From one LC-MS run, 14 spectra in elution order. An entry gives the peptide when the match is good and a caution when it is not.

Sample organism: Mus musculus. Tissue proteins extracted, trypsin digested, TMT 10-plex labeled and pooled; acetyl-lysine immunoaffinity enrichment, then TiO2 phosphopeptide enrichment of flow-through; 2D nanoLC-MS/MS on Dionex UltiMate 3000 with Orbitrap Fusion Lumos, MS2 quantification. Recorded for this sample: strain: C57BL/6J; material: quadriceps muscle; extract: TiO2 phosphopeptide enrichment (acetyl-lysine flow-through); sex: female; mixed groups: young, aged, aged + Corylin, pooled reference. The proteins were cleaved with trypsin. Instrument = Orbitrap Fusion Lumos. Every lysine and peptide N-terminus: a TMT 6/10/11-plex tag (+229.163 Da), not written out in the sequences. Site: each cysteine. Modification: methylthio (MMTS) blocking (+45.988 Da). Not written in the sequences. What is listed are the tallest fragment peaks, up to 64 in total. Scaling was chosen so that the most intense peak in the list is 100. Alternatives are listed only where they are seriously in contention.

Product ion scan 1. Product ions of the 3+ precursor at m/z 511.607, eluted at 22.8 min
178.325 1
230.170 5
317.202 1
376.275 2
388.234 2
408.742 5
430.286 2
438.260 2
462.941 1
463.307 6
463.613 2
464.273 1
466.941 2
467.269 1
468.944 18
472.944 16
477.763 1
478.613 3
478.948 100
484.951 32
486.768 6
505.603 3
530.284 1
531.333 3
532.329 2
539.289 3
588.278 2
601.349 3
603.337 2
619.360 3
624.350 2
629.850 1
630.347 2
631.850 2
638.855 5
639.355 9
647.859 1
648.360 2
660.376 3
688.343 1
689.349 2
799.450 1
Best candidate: SLTERSS[+79.9663]SK
Certainty: 65%
Other possibilities: SLTERS[+79.9663]SSK (prob. 30%)
Same sequence; the site is what is uncertain.
Ion assignments, taking the likeliest candidate: whole tag (230.170); b1 (317.202); y1 (376.275); y5-H3PO4²⁺ (388.234); b5²⁺ (408.742); b2 (430.286); y2 (463.307); parent-H3PO4³⁺ (478.948); b7-H3PO4²⁺ (486.768); parent-H2O³⁺ (505.603); b8-H3PO4²⁺ (530.284); b3 (531.333); y3-H3PO4 (532.329); y4-H3PO4 (619.360); b4 (660.376); b5-NH3 (799.450)

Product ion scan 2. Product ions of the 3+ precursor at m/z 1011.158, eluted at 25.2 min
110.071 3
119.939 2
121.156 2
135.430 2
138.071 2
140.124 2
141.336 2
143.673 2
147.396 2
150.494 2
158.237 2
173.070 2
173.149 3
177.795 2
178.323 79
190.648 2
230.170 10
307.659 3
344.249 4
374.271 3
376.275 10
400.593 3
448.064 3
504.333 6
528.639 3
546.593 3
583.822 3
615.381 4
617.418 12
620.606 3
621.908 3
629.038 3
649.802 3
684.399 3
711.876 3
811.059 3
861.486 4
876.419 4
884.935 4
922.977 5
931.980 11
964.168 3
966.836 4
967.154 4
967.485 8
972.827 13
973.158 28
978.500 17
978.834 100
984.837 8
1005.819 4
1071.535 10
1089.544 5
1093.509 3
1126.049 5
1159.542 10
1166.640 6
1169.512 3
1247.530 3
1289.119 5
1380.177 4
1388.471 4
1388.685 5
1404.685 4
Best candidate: RTQS[+79.9663]SGQDGRPQEEPHAEDLQK
Certainty: 45%
Other possibilities: RTQSS[+79.9663]GQDGRPQEEPHAEDLQK (prob. 40%)
Same sequence; the site is what is uncertain.
Ion assignments, taking the likeliest candidate: immonium H (110.071); whole tag (230.170); y1 (376.275); y2 (504.333); y8²⁺ (583.822); b3 (615.381); y3 (617.418); b4-H3PO4 (684.399); y5 (861.486); y14-H2O²⁺ (922.977); y14²⁺ (931.980); parent-H3PO4³⁺ (978.500); b8-H3PO4 (1071.535); y8 (1166.640); b8 (1169.512)

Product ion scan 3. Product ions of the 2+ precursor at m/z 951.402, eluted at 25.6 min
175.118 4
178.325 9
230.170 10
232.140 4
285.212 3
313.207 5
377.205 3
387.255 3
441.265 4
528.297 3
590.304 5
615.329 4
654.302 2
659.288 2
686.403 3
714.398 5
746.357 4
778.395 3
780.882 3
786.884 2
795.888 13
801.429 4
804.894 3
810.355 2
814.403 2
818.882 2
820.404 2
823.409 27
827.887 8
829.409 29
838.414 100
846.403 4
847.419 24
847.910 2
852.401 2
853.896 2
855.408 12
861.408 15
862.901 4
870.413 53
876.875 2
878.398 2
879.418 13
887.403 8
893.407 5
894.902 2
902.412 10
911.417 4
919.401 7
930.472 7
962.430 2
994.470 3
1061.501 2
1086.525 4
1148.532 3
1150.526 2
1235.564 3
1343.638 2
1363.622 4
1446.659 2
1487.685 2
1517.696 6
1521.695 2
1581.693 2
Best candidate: M[+15.9949]QSSVSES[+79.9663]SFQM[+15.9949]GR
Certainty: 45%
Other possibilities: M[+15.9949]QSSVSESS[+79.9663]FQM[+15.9949]GR (prob. 40%)
Same sequence; the site is what is uncertain.
Ion assignments, taking the likeliest candidate: y1 (175.118); whole tag (230.170); y2 (232.140); b1 (377.205); b2-CH4SO (441.265); b3-CH4SO (528.297); y5-CH4SO (590.304); b4-CH4SO (615.329); y5 (654.302); b5-CH4SO (714.398); b5 (778.395); b6-CH4SO (801.429); y7-H3PO4 (810.355); b6-H2O (847.419); parent-H3PO4²⁺ (902.412); parent-CH4SO²⁺ (919.401); b7-CH4SO (930.472); b7 (994.470); b9-H3PO4 (1150.526)

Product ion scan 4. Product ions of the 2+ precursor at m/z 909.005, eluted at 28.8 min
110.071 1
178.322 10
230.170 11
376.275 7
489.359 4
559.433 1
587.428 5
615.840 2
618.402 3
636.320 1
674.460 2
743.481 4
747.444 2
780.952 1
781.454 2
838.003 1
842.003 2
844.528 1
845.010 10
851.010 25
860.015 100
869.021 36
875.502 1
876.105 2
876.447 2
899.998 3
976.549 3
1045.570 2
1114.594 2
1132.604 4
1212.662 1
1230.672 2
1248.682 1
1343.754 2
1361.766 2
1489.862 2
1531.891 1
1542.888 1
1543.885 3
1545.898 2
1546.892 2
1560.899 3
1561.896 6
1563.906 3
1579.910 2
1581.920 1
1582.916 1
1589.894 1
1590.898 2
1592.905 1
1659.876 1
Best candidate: KSS[+79.9663]TQEEIK
Certainty: 98%
Mods: phosphorylation on S3
Theoretical neutral mass: 1815.9952 Da
Share of listed intensity explained: 55%
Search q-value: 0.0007
Residues whose order the peaks leave open: none
Ion assignments: whole tag (230.170); y1 (376.275); y2 (489.359); a1 (559.433); b1 (587.428); b7-H3PO4²⁺ (615.840); y3 (618.402); b2 (674.460); b3-H3PO4 (743.481); y4 (747.444); b4-H3PO4 (844.528); parent-H3PO4²⁺ (860.015); y5 (875.502); parent-H2O²⁺ (899.998); y6 (976.549); y7-H3PO4 (1045.570); y8-H3PO4 (1132.604); b7-H3PO4 (1230.672); b8-H3PO4 (1343.754)

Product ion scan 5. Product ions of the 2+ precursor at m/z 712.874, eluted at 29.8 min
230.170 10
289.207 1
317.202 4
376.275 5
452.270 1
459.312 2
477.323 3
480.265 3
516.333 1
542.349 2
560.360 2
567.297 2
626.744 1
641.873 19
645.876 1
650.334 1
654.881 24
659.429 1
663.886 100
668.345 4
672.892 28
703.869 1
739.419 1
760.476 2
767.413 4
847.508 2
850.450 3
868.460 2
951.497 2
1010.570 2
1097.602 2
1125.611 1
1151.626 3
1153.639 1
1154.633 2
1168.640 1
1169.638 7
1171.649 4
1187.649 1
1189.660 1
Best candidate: SYSTVTT[+79.9663]K
Certainty: 55%
Other possibilities: SYSTVT[+79.9663]TK (prob. 40%)
Same sequence; the site is what is uncertain.
Ion assignments, taking the likeliest candidate: whole tag (230.170); a1 (289.207); b1 (317.202); y1 (376.275); a2 (452.270); y2-H3PO4 (459.312); b2 (480.265); y3-H3PO4 (560.360); b3 (567.297); b4-H2O (650.334); y4-H3PO4 (659.429); parent-H3PO4²⁺ (663.886); b4 (668.345); parent-H2O²⁺ (703.869); a5 (739.419); y5-H3PO4 (760.476); b5 (767.413); y6-H3PO4 (847.508); b6-H2O (850.450); b6 (868.460); b7-H3PO4 (951.497); y7-H3PO4 (1010.570)

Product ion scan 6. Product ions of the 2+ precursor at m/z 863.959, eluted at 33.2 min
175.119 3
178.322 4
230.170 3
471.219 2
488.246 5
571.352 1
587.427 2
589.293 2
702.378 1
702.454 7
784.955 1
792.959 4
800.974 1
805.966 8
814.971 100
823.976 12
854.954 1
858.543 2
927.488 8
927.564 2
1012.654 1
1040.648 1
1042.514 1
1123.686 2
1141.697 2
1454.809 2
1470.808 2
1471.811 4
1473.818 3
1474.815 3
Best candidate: KDGVS[+79.9663]ITPSER
Certainty: 99%
Mods: phosphorylation on S5
Theoretical neutral mass: 1725.9068 Da
Share of listed intensity explained: 76%
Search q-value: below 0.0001
Residues whose order the peaks leave open: G3-V4, P8-E10
Ion assignments: y1 (175.119); whole tag (230.170); y4-NH3 (471.219); y4 (488.246); b7-H3PO4²⁺ (571.352); b1 (587.427); y5 (589.293); y6 (702.378); b2 (702.454); parent-H3PO4²⁺ (814.971); parent-H2O²⁺ (854.954); b4 (858.543); y9-H3PO4 (927.488); b5-H3PO4 (927.564); b6-H3PO4 (1040.648); y10-H3PO4 (1042.514); b7-H3PO4 (1141.697)

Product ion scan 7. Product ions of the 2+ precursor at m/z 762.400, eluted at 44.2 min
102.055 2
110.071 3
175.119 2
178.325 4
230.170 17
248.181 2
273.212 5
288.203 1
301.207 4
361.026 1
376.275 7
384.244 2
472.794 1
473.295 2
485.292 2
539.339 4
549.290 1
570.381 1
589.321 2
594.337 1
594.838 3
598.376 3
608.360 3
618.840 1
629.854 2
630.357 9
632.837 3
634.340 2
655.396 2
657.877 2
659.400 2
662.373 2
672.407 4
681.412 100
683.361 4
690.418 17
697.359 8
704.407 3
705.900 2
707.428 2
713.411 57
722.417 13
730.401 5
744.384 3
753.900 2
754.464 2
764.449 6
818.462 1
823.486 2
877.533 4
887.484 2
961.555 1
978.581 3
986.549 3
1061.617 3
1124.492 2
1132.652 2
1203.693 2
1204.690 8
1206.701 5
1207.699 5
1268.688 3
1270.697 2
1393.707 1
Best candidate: AM[+15.9949]TLGVS[+79.9663]YK
Certainty: 99%
Mods: oxidation on M2 and phosphorylation on S7
Theoretical neutral mass: 1522.7872 Da
Share of listed intensity explained: 35%
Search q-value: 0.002
Residues whose order the peaks leave open: M2-T3, G5-V6
Ion assignments: whole tag (230.170); a1 (273.212); b1 (301.207); y1 (376.275); b2-CH4SO (384.244); b3-CH4SO (485.292); y2 (539.339); b3 (549.290); b4-CH4SO (598.376); y3-H3PO4 (608.360); b5-CH4SO (655.396); b4 (662.373); y4-H3PO4 (707.428); parent-H3PO4²⁺ (713.411); parent-CH4SO²⁺ (730.401); b6-CH4SO (754.464); y5-H3PO4 (764.449); b6 (818.462); y6-H3PO4 (877.533); b7-H3PO4 (887.484); y7-H3PO4 (978.581)

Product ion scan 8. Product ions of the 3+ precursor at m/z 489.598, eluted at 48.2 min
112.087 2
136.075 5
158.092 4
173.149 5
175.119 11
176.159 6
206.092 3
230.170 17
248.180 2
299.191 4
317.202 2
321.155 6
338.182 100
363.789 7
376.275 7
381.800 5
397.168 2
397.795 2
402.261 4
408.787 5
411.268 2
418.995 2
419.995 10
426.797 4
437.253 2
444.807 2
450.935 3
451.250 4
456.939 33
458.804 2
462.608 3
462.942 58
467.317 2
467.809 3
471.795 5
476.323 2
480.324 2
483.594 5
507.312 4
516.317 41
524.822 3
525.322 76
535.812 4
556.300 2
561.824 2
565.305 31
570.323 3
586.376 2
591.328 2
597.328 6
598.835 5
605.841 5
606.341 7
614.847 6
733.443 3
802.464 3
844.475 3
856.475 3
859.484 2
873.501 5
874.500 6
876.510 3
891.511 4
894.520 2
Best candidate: S[+79.9663]FKLDYR
Certainty: 98%
Mods: phosphorylation on S1
Theoretical neutral mass: 1465.7736 Da
Share of listed intensity explained: 49%
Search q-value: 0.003
Residues whose order the peaks leave open: F2-K3, L4-D5
Ion assignments: immonium R-NH3 (112.087); immonium Y (136.075); y1-NH3 (158.092); y1 (175.119); whole tag (230.170); y2-NH3 (321.155); y2 (338.182); b1 (397.168); b3-H3PO4²⁺ (402.261); b3²⁺ (451.250); parent-H3PO4³⁺ (456.939); b4-H3PO4²⁺ (458.804); parent-H2O³⁺ (483.594); b5-H3PO4²⁺ (516.317); y6²⁺ (535.812); b5-H2O²⁺ (556.300); b5²⁺ (565.305); KLD internal (586.376); FKLD internal (733.443); a3 (873.501)

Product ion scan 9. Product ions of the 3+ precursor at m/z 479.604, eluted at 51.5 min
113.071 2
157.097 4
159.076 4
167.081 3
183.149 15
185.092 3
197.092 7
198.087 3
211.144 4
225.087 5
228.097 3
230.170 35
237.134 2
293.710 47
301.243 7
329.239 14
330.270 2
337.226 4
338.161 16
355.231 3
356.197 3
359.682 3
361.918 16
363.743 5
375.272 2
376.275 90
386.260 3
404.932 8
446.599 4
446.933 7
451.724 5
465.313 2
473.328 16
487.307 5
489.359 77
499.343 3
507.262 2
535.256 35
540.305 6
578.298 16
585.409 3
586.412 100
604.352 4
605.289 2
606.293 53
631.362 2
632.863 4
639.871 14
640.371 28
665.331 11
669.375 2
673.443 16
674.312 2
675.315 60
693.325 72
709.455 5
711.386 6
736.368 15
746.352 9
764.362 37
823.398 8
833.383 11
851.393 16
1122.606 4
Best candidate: VCGASASPLK
Certainty: 99%
Mods: only the fixed ones
Theoretical neutral mass: 1435.7933 Da
Share of listed intensity explained: 79%
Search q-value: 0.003
Residues whose order the peaks leave open: C2-G3
Ion assignments: SP-CO internal (157.097); AS internal (159.076); SP-H2O internal (167.081); PL-CO internal (183.149); SP internal (185.092); PL internal (211.144); whole tag (230.170); y3²⁺ (293.710); a1 (301.243); b1 (329.239); y4²⁺ (337.226); y1 (376.275); y2 (489.359); a3 (507.262); b3 (535.256); a4 (578.298); y3 (586.412); b4 (606.293); a5 (665.331); y4 (673.443); b5-H2O (675.315); b5 (693.325); a6 (736.368); b6-H2O (746.352); b6 (764.362); a7 (823.398); b7-H2O (833.383); b7 (851.393)

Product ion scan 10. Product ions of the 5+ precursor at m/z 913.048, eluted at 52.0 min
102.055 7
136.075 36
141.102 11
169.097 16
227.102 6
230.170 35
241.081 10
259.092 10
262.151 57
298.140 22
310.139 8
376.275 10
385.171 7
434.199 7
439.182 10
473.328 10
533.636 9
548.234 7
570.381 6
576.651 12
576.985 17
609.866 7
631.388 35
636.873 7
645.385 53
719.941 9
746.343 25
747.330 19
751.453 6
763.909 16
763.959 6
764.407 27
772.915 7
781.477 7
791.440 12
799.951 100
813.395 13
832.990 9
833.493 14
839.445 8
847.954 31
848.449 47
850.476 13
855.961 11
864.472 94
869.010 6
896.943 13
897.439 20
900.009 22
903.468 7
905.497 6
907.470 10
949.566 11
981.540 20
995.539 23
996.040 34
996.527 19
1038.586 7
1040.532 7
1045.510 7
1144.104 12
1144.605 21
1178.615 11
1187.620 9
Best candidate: RGPARPSLPGAPPDEVYLS[+79.9663]DSPAEPAPVKTGS[+79.9663]PSQGDSR
Certainty: 40%
Other possibilities: RGPARPSLPGAPPDEVYLSDS[+79.9663]PAEPAPVKTGS[+79.9663]PSQGDSR (prob. 40%)
Same sequence; the site is what is uncertain.
Ion assignments, taking the likeliest candidate: immonium E (102.055); immonium Y (136.075); PA-CO internal (141.102); PA internal (169.097); EP internal (227.102); whole tag (230.170); y2 (262.151); PAE internal (298.140); PPD internal (310.139); SPAE internal (385.171); y4 (434.199); PPDE internal (439.182); b14³⁺ (533.636); b15³⁺ (576.651); b15³⁺ M+1 (576.985); b10²⁺ (609.866); b11-NH3²⁺ (636.873); b11²⁺ (645.385); y7 (746.343); y13-H3PO4²⁺ (763.909); y13-H3PO4²⁺ M+1 (764.407); b14-NH3²⁺ (791.440); b14²⁺ (799.951); y15-H3PO4²⁺ (847.954); y15-H3PO4²⁺ M+1 (848.449); b15-NH3²⁺ (855.961); b15²⁺ (864.472); y15²⁺ (896.943); y15²⁺ M+1 (897.439); b16-NH3²⁺ (905.497); b17²⁺ (995.539); b17²⁺ M+1 (996.040); y18-H3PO4²⁺ (996.527); y18²⁺ (1045.510); b20-H3PO4²⁺ (1144.104); b20-H3PO4²⁺ M+1 (1144.605); b21-H3PO4²⁺ (1187.620)

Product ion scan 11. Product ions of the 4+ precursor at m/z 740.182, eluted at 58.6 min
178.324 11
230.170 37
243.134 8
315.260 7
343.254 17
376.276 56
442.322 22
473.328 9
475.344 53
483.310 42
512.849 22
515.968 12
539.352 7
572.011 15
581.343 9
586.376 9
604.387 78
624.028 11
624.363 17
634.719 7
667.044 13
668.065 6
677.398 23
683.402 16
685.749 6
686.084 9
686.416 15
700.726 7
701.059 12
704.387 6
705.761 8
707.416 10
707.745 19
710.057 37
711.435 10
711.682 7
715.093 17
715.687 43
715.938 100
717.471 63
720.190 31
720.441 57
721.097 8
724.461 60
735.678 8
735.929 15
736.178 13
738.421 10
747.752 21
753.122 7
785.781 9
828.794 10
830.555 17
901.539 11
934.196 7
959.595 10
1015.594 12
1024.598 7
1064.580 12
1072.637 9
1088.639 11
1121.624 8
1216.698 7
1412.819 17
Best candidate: IVPQKPSRT[+79.9663]PVQEEIIEVK
Certainty: 85%
Other possibilities: IVPQKPS[+79.9663]RTPVQEEIIEVK (prob. 15%)
Same sequence; the site is what is uncertain.
Mods: phosphorylation on T9
Theoretical neutral mass: 2956.6971 Da
Share of listed intensity explained: 65%
Residues whose order the peaks leave open: P3-K5, P6-T9, P10-V11
Ion assignments, taking the likeliest candidate: whole tag (230.170); EI internal (243.134); a1 (315.260); b1 (343.254); y1 (376.276); b2 (442.322); y2 (475.344); b5²⁺ (512.849); b9³⁺ (515.968); b11³⁺ (581.343); y3-H2O (586.376); y3 (604.387); b12³⁺ (624.028); b12³⁺ M+1 (624.363); b13³⁺ (667.044); b14³⁺ (710.057); parent-H3PO4⁴⁺ (715.687); parent-H3PO4⁴⁺ M+1 (715.938); y4 (717.471); b9-H3PO4²⁺ (724.461); parent-H2O⁴⁺ (735.678); parent-NH3⁴⁺ (735.929); parent-NH3⁴⁺ M+1 (736.178); b15³⁺ (747.752); y5 (830.555); y6 (959.595); b14-H3PO4²⁺ (1015.594); b14²⁺ (1064.580); y7 (1088.639); y8 (1216.698); y10 (1412.819)

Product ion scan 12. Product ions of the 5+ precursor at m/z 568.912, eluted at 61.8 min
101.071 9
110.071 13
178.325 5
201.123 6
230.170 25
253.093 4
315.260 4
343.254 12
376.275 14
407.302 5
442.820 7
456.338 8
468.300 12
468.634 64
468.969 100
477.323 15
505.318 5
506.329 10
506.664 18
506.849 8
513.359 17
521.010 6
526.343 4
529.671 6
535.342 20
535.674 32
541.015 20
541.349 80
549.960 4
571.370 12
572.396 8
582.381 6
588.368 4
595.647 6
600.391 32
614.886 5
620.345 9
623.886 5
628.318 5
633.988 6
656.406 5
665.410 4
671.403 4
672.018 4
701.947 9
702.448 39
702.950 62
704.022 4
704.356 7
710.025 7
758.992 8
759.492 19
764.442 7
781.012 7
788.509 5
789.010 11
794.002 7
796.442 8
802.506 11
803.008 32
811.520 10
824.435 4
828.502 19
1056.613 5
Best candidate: LLGSIDIDHTQY[+79.9663]KFGHTK
Certainty: 80%
Other possibilities: LLGSIDIDHT[+79.9663]QYKFGHTK (prob. 20%)
Same sequence; the site is what is uncertain.
Ion assignments, taking the likeliest candidate: immonium Q (101.071); immonium H (110.071); whole tag (230.170); a1 (315.260); b1 (343.254); y1 (376.275); b2 (456.338); y2 (477.323); b3 (513.359); y9³⁺ (549.960); a4 (572.396); b4-H2O (582.381); y6²⁺ (588.368); y10³⁺ (595.647); b4 (600.391); y11³⁺ (633.988); y4 (671.403); y13³⁺ (710.025); y9²⁺ (824.435); b6 (828.502); b8 (1056.613)

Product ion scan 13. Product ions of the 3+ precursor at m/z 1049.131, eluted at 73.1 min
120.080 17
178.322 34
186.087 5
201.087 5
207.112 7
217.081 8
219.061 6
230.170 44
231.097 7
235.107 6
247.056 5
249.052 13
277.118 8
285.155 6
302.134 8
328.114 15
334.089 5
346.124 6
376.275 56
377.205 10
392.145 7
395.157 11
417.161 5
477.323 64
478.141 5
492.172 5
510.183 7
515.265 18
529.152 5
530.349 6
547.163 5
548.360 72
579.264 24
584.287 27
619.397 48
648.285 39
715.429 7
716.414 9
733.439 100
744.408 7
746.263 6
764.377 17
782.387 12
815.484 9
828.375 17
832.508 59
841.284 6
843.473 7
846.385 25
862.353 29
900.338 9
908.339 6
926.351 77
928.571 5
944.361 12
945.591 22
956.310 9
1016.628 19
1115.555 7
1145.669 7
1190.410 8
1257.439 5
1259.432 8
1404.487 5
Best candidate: M[+15.9949]SDS[+79.9663]PTPCSGSSFEDTEALVNAATK
Certainty: 98%
Mods: oxidation on M1 and phosphorylation on S4
Theoretical neutral mass: 3144.3744 Da
Share of listed intensity explained: 79%
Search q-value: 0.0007
Residues whose order the peaks leave open: S2-D3, P5-T6, P7-C8, S9-T16
Ion assignments: immonium F (120.080); NA internal (186.087); EA internal (201.087); SF-CO internal (207.112); DT internal (217.081); PC-CO internal (219.061); whole tag (230.170); TE internal (231.097); SF internal (235.107); PC internal (247.056); FE internal (277.118); VNA internal (285.155); TEA internal (302.134); EDT-H2O internal (328.114); PCS internal (334.089); EDT internal (346.124); y1 (376.275); b1 (377.205); FED internal (392.145); DTEA internal (417.161); y2 (477.323); PCSGS internal (478.141); b3-CH4SO (515.265); y3-H2O (530.349); y3 (548.360); b3 (579.264); y4 (619.397); b4-H3PO4 (648.285); y5-H2O (715.429); y5-NH3 (716.414); y5 (733.439); b4 (746.263); y6-NH3 (815.484); y6 (832.508); b6-H3PO4 (846.385); b6-H2O (926.351); y7-NH3 (928.571); b6 (944.361); y7 (945.591); y8 (1016.628); y9 (1145.669); b8 (1190.410); b9-H2O (1259.432)

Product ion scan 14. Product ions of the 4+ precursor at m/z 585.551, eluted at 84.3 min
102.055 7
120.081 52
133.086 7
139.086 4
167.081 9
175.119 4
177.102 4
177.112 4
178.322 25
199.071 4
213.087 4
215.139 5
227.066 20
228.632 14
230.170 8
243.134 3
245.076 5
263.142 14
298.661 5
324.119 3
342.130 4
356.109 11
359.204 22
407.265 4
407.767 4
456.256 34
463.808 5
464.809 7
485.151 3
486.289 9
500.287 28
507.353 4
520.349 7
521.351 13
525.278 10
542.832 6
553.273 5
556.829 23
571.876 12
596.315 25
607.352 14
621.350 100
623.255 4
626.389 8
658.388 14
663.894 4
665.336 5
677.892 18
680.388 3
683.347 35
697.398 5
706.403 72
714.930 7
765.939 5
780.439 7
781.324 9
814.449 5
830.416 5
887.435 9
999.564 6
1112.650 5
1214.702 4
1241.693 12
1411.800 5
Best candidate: LRLEEELELGFSAS[+79.9663]PPSR
Certainty: 99%
Mods: phosphorylation on S14
Theoretical neutral mass: 2338.1773 Da
Share of listed intensity explained: 68%
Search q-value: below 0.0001
Residues whose order the peaks leave open: L1-E6, S12-A13, P16-S17
Ion assignments: immonium E (102.055); immonium F (120.081); y1 (175.119); LE-CO internal (215.139); y4²⁺ (228.632); whole tag (230.170); LE internal (243.134); y5-H3PO4²⁺ (263.142); y6-H3PO4²⁺ (298.661); y3 (359.204); y4 (456.256); b6²⁺ (500.287); y5-H3PO4 (525.278); b7²⁺ (556.829); y6-H3PO4 (596.315); b8²⁺ (621.350); y5 (623.255); b9²⁺ (677.892); y7-H3PO4 (683.347); b10-H2O²⁺ (697.398); b10²⁺ (706.403); y7 (781.324); b12-H2O²⁺ (814.449); y8-H3PO4 (830.416); y9-H3PO4 (887.435); b6 (999.564); b7 (1112.650); b8 (1241.693); b10 (1411.800)